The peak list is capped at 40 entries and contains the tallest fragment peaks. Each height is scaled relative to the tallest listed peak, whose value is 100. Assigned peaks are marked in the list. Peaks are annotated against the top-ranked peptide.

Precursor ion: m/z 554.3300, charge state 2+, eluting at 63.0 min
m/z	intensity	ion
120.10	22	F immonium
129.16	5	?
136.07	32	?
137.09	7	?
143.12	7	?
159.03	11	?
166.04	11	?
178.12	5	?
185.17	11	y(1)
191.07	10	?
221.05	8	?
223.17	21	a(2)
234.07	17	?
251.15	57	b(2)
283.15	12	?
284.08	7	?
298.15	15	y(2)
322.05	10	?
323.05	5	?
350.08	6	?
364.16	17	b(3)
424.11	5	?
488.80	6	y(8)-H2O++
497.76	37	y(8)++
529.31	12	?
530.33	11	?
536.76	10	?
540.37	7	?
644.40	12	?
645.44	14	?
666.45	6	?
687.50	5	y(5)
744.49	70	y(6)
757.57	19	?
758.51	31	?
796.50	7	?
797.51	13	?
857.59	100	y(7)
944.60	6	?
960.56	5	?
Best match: LHLGFIEIR[+10.0083]
Conf.: 0.99
Modifications: a heavy SILAC label on R9 | Monoisotopic mass: 1106.6476 Da | Error: -1.9 ppm | Intensity explained: 54% | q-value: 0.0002

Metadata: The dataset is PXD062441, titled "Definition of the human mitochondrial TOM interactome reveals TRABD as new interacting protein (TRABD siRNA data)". The biological source of the sample is Homo sapiens. Conditions of this sample: strain: HEK293 Flp-In T-REx; material: whole cell lysate; medium: SILAC DMEM high glucose with 10% dialyzed FBS; time: 72 h after siRNA transfection; silac mix: TRABD siRNA versus non-targeting siRNA. Digestion was done with trypsin. The spectra come from Orbitrap Ascend, and fragmentation was by HCD. Fragments were measured at unit resolution, so match them within 0.5 m/z.